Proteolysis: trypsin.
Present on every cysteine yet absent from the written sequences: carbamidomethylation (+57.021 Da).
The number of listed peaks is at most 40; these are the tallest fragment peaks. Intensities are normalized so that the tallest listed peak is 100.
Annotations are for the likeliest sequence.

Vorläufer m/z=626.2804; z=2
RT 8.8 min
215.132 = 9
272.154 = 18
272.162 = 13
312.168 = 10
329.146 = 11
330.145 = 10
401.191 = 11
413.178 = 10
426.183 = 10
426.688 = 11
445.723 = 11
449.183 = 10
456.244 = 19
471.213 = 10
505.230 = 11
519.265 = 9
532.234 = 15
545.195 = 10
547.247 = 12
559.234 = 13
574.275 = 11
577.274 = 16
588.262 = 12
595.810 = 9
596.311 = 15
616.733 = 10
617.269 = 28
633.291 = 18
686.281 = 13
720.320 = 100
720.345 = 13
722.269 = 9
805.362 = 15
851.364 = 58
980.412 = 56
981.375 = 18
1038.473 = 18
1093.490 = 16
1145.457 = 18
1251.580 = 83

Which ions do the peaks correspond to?
505.230 -> y4, 633.291 -> y5 +Q, 720.320 -> y6 +S, 851.364 -> y7 +M, 426.183 -> y7^2, 980.412 -> y8 +E, 1093.490 -> y9 +L, 547.247 -> y9^2, 272.162 -> b3 +SAL, 532.234 -> b5 +EM, 617.269 -> precursor-18^2, 426.688 -> y7^2 13C

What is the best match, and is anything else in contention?
SALEMSQNSER
Estimated confidence: 99%

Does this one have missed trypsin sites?
Missed sites: 0.

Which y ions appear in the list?
y4, y5, y6, y7, y8 and y9.

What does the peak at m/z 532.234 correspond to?
Ion: b5. m/z: 532.234. Corresponds to the first 5 residues (SALEM), charge 1+.

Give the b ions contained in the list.
b3 and b5.